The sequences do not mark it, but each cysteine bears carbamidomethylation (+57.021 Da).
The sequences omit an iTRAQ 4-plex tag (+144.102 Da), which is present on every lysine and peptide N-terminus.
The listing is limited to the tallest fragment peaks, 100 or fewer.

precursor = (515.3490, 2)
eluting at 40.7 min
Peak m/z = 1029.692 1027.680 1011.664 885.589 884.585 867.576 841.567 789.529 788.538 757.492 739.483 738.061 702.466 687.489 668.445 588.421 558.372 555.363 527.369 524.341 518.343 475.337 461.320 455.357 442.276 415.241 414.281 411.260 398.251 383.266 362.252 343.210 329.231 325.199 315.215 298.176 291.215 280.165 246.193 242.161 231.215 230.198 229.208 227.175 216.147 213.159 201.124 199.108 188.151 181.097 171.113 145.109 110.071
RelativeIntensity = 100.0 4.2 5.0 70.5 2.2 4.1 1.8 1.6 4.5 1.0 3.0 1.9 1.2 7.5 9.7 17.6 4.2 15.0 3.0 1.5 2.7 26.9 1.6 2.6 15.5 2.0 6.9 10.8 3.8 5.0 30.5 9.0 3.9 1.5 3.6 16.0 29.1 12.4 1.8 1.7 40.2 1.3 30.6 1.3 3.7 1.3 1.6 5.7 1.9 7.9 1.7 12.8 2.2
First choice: PTVILAK
Confidence: confident
Modifications: only the fixed ones
Precursor error: -0.3 ppm
Matched intensity: 53%
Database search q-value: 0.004
Observed mass: 1028.683 Da
Order taken from the database: none
Annotation: [(291.215, "y1"), (362.252, "y2"), (475.337, "y3"), (588.421, "y4"), (687.489, "y5"), (788.538, "y6"), (242.161, "b1"), (343.210, "b2"), (442.276, "b3"), (555.363, "b4"), (668.445, "b5"), (739.483, "b6"), (325.199, "b2-H2O"), (315.215, "a2"), (414.281, "a3"), (527.369, "a4"), (1029.692, "p"), (145.109, "cleaved tag")]

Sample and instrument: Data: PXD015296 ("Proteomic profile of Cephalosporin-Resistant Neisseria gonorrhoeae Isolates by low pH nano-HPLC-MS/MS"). Species: Neisseria gonorrhoeae. Recorded for this sample: material: cells; medium: GC agar; time: 20 h growth; extract: whole-cell lysate, tryptic peptides; itraq channels: reference strain ATCC 49226 (114) and three cephalosporin-resistant clinical isolates (115, 116, 117). Proteins were subjected to digestion with trypsin. The mass spectrometer was Q Exactive.